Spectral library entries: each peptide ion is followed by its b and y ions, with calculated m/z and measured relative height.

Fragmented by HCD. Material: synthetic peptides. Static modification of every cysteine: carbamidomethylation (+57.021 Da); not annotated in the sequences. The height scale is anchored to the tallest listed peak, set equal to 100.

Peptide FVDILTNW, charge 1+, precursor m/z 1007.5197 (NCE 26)
mass=205.097, height=3 = y1
mass=247.144, height=8 = b2
mass=319.140, height=24 = y2
mass=362.171, height=72 = b3
mass=420.188, height=19 = y3
mass=475.255, height=100 = b4
mass=533.272, height=25 = y4
mass=588.339, height=56 = b5
mass=646.356, height=5 = y5
mass=689.387, height=36 = b6
mass=761.383, height=3 = y6
mass=803.430, height=13 = b7

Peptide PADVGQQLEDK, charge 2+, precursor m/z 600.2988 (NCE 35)
mass=147.113, height=13 = y1
mass=169.097, height=43 = b2
mass=262.140, height=26 = y2
mass=284.124, height=100 = b3
mass=383.193, height=15 = b4
mass=391.182, height=13 = y3
mass=440.214, height=3 = b5
mass=458.740, height=1 = y8^2
mass=504.266, height=18 = y4
mass=516.254, height=1 = y9^2
mass=551.772, height=1 = y10^2
mass=568.273, height=5 = b6
mass=632.325, height=10 = y5
mass=696.331, height=5 = b7
mass=760.384, height=4 = y6
mass=809.415, height=2 = b8
mass=817.405, height=43 = y7
mass=916.473, height=16 = y8
mass=938.458, height=1 = b9
mass=1031.500, height=30 = y9
mass=1053.485, height=1 = b10
mass=1102.537, height=26 = y10

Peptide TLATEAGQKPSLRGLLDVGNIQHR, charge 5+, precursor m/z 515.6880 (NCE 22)
mass=175.119, height=2 = y1
mass=215.139, height=100 = b2
mass=277.164, height=4 = y4^2
mass=286.176, height=8 = b3
mass=312.178, height=4 = y2
mass=334.185, height=6 = y5^2
mass=362.696, height=5 = y6^2
mass=412.230, height=26 = y7^2
mass=440.236, height=14 = y3
mass=516.266, height=82 = b5
mass=553.320, height=4 = y4
mass=558.985, height=7 = y15^3
mass=582.828, height=2 = y10^2
mass=584.660, height=4 = b17^3
mass=601.683, height=2 = y16^3
mass=663.376, height=8 = y18^3
mass=667.363, height=2 = y5
mass=687.055, height=10 = y19^3
mass=724.385, height=4 = y6
mass=730.070, height=6 = y20^3

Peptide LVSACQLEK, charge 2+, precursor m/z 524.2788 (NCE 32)
mass=147.113, height=9 = y1
mass=213.160, height=32 = b2
mass=276.155, height=3 = y2
mass=300.192, height=3 = b3
mass=339.168, height=2 = y5^2
mass=374.687, height=1 = y6^2
mass=389.239, height=4 = y3
mass=418.203, height=2 = y7^2
mass=467.737, height=2 = y8^2
mass=517.298, height=4 = y4
mass=659.318, height=2 = b6
mass=677.329, height=14 = y5
mass=748.366, height=11 = y6
mass=835.398, height=100 = y7
mass=934.466, height=8 = y8

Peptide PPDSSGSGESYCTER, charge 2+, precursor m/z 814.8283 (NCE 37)
mass=175.119, height=43 = y1
mass=195.113, height=5 = b2
mass=304.162, height=7 = y2
mass=310.140, height=25 = b3
mass=397.172, height=13 = b4
mass=405.209, height=14 = y3
mass=484.204, height=4 = b5
mass=541.225, height=1 = b6
mass=565.240, height=19 = y4
mass=616.746, height=1 = y11^2
mass=628.257, height=3 = b7
mass=728.303, height=19 = y5
mass=766.302, height=30 = y14^2
mass=814.321, height=7 = b9
mass=815.335, height=100 = y6
mass=901.353, height=6 = b10
mass=944.378, height=17 = y7
mass=1001.399, height=50 = y8
mass=1064.417, height=1 = b11
mass=1088.431, height=35 = y9
mass=1145.453, height=73 = y10
mass=1224.447, height=1 = b12
mass=1232.485, height=49 = y11
mass=1319.517, height=86 = y12
mass=1434.544, height=64 = y13
mass=1454.538, height=1 = b14
mass=1531.597, height=55 = y14

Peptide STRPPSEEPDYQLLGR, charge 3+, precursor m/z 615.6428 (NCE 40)
mass=175.119, height=55 = y1
mass=189.087, height=11 = b2
mass=221.624, height=2 = b4^2
mass=232.140, height=57 = y2
mass=270.150, height=5 = b5^2
mass=313.666, height=2 = b6^2
mass=345.188, height=71 = b3
mass=345.224, height=64 = y3
mass=375.219, height=2 = y6^2
mass=378.188, height=5 = b7^2
mass=442.241, height=9 = b4
mass=442.709, height=6 = b8^2
mass=458.309, height=100 = y4
mass=481.259, height=13 = y8^2
mass=539.294, height=5 = b5
mass=586.367, height=57 = y5
mass=626.326, height=23 = b6
mass=749.430, height=82 = y6
mass=755.368, height=74 = b7
mass=864.457, height=54 = y7
mass=884.411, height=55 = b8
mass=961.510, height=61 = y8
mass=1090.553, height=3 = y9
mass=1096.491, height=27 = b10
mass=1219.595, height=2 = y10
mass=1259.554, height=3 = b11

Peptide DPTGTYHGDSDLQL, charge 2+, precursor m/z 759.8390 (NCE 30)
mass=132.102, height=14 = y1
mass=213.087, height=25 = b2
mass=260.160, height=37 = y2
mass=314.135, height=29 = b3
mass=371.156, height=4 = b4
mass=373.245, height=3 = y3
mass=415.177, height=2 = b8^2
mass=472.204, height=8 = b5
mass=472.691, height=2 = b9^2
mass=516.207, height=20 = b10^2
mass=573.720, height=74 = b11^2
mass=630.262, height=35 = b12^2
mass=635.267, height=4 = b6
mass=694.292, height=15 = b13^2
mass=772.326, height=15 = b7
mass=829.348, height=8 = b8
mass=884.411, height=4 = y8
mass=944.374, height=10 = b9
mass=1031.406, height=30 = b10
mass=1146.433, height=100 = b11
mass=1148.522, height=3 = y10
mass=1205.543, height=8 = y11
mass=1259.517, height=76 = b12
mass=1306.591, height=5 = y12
mass=1387.576, height=8 = b13

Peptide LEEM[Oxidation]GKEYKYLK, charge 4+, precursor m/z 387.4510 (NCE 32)
mass=147.113, height=100 = y1
mass=212.134, height=4 = y3^2
mass=243.134, height=15 = b2
mass=260.197, height=45 = y2
mass=276.181, height=2 = y4^2
mass=343.531, height=1 = y8^3
mass=357.713, height=34 = y5^2
mass=372.177, height=2 = b3
mass=392.542, height=3 = y9^3
mass=422.234, height=3 = y6^2
mass=423.260, height=64 = y3
mass=486.282, height=5 = y7^2
mass=514.792, height=30 = y8^2
mass=551.355, height=21 = y4
mass=588.310, height=14 = y9^2
mass=644.300, height=7 = b10^2
mass=652.831, height=2 = y10^2
mass=714.419, height=16 = y5
mass=843.461, height=20 = y6
mass=971.556, height=1 = y7
mass=1028.578, height=3 = y8

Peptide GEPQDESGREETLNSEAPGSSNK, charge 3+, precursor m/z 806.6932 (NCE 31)
mass=147.113, height=8 = y1
mass=187.071, height=10 = b2
mass=295.151, height=15 = y6^2
mass=348.188, height=8 = y3
mass=492.241, height=6 = y5
mass=589.294, height=100 = y6
mass=658.273, height=10 = b12^2
mass=660.331, height=40 = y7
mass=789.374, height=25 = y8
mass=838.398, height=12 = y16^2
mass=876.406, height=20 = y9
mass=881.914, height=13 = y17^2
mass=946.435, height=22 = y18^2
mass=990.449, height=32 = y10
mass=1003.948, height=53 = y19^2
mass=1067.978, height=13 = y20^2
mass=1103.533, height=8 = y11
mass=1116.504, height=30 = y21^2

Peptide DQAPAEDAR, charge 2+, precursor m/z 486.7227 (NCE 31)
mass=175.119, height=5 = y1
mass=244.093, height=78 = b2
mass=246.156, height=26 = y2
mass=315.130, height=6 = b3
mass=329.661, height=20 = y6^2
mass=361.183, height=3 = y3
mass=561.263, height=10 = y5
mass=658.315, height=100 = y6
mass=729.353, height=43 = y7

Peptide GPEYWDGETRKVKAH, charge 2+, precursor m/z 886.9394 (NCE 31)
mass=155.081, height=19 = b2
mass=156.077, height=100 = y1
mass=227.114, height=43 = y2
mass=284.124, height=43 = b3
mass=355.209, height=33 = y3
mass=447.187, height=10 = b4
mass=454.277, height=8 = y4
mass=582.372, height=9 = y5
mass=709.839, height=8 = b12^2
mass=745.381, height=32 = y12^2
mass=748.294, height=17 = b6
mass=773.886, height=10 = b13^2
mass=809.405, height=41 = b14^2
mass=809.902, height=41 = y13^2
mass=1025.585, height=38 = y9
mass=1140.612, height=33 = y10
mass=1326.691, height=21 = y11
mass=1418.670, height=13 = b12
mass=1617.802, height=12 = b14
mass=1618.797, height=14 = y13